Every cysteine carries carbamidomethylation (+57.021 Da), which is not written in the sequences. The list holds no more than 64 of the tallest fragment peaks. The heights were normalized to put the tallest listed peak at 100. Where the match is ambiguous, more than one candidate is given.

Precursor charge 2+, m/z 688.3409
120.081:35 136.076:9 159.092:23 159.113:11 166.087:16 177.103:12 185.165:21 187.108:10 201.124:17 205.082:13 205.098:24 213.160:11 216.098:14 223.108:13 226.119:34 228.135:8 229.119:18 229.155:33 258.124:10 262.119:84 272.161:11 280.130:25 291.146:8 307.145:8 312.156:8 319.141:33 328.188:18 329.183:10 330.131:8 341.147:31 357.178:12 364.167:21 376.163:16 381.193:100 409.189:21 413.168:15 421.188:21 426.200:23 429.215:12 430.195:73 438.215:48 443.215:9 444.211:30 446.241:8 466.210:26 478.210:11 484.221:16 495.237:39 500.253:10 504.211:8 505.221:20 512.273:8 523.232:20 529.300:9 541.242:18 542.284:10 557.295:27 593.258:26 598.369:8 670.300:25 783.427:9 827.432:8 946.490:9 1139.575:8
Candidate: LVDVDLQYPQDA
Certainty: near certain
PTMs: none | Intensity explained: 17% | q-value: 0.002 | Observed mass: 1374.667 Da | Cleavage: one end was not made by the enzyme | Stretches of unproven order: L1-V2, V4-D5, L6-Q7, P9-Q10, D11-A12
Peak labels: 430.195 y4, 593.258 y5, 185.165 a2, 328.188 b3, 413.168 y4-17, 205.082 y2, 213.160 b2, 542.284 b5, 783.427 b7, 136.076 immonium Y, 946.490 b8

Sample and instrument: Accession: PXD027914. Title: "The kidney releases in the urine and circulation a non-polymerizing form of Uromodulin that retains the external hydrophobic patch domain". In terms of species, the sample is from Homo sapiens. Sample details: method: Orbitrap Fusion Lumos, chymotrypsin digest, EThcD. Protease: chymotrypsin. Fragmentation was done with HCD.